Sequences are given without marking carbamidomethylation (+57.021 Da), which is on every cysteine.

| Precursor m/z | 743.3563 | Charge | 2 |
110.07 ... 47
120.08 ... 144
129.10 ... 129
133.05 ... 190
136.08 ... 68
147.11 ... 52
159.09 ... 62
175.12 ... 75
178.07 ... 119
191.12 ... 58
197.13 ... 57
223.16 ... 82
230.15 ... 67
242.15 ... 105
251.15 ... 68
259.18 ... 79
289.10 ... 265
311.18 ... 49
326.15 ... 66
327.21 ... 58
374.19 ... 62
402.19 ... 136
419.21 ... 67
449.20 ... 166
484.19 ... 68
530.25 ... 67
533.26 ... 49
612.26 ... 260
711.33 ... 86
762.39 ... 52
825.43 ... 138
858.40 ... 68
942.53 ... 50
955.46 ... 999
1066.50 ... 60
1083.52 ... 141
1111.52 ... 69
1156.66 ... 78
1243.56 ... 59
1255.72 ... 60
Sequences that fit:
1. KGFAEASAYDAIDGA (confidence 60%)
Peak assignments:
120.08  Imm-F
136.08  Imm-Y
1083.52  a11
1111.52  b11

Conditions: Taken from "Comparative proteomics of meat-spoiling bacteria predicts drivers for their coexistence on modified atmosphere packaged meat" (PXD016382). Conditions of this sample: material: bacterial cells; medium: meat simulation medium; time: exponential growth phase. Digest: trypsin. Acquired on Q Exactive HF-X with HCD.